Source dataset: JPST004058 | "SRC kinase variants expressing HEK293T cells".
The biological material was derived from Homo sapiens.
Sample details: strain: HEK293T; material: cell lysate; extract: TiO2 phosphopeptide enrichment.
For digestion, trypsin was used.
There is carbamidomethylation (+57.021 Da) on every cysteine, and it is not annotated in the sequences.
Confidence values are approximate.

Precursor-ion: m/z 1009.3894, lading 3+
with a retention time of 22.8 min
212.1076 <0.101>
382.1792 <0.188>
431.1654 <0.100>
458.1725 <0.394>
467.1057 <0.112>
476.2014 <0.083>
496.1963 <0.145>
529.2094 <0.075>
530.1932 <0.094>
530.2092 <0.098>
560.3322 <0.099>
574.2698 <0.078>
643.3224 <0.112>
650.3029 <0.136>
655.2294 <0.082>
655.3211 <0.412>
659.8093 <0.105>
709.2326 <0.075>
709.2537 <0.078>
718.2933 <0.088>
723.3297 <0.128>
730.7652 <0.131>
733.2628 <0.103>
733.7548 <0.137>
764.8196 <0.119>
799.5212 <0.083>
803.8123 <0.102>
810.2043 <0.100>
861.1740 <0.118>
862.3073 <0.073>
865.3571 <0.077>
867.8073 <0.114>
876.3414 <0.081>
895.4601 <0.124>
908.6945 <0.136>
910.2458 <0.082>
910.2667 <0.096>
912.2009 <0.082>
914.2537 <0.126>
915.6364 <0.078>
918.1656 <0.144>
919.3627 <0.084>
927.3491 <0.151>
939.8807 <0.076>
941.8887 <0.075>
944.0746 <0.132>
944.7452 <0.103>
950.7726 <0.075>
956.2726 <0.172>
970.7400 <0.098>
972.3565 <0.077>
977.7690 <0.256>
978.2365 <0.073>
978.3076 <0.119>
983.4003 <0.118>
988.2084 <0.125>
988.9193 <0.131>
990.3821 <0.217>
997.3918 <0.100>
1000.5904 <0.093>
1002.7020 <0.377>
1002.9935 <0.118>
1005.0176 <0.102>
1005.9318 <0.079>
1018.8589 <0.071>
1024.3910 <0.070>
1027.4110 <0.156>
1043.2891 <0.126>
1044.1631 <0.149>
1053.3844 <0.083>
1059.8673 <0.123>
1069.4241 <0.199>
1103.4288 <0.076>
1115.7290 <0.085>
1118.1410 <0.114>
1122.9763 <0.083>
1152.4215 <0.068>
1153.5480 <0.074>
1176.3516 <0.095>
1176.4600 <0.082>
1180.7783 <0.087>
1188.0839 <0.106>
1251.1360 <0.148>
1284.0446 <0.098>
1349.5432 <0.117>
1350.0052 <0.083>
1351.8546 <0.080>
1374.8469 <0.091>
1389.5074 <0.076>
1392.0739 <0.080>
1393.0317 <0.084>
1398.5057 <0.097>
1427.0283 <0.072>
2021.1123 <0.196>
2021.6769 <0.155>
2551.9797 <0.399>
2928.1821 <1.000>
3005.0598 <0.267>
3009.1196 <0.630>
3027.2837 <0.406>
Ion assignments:
m/z 458.1725: b4-H2O
m/z 529.2094: b5-H2O
m/z 530.1932: b5-NH3
m/z 723.3297: y6
m/z 733.2628: y12++
m/z 865.3571: b16-H2O++
m/z 919.3627: b8
m/z 939.8807: b17++
m/z 972.3565: b9-H2O
m/z 990.3821: b9
m/z 1103.4288: b20-H3PO4++
m/z 1152.4215: b20++
m/z 1389.5074: b24-NH3++
Sequence: ENTMAENEAGKEEQEGMEES[Phospho]PQS[Phospho]VGR
ID confidence: 60%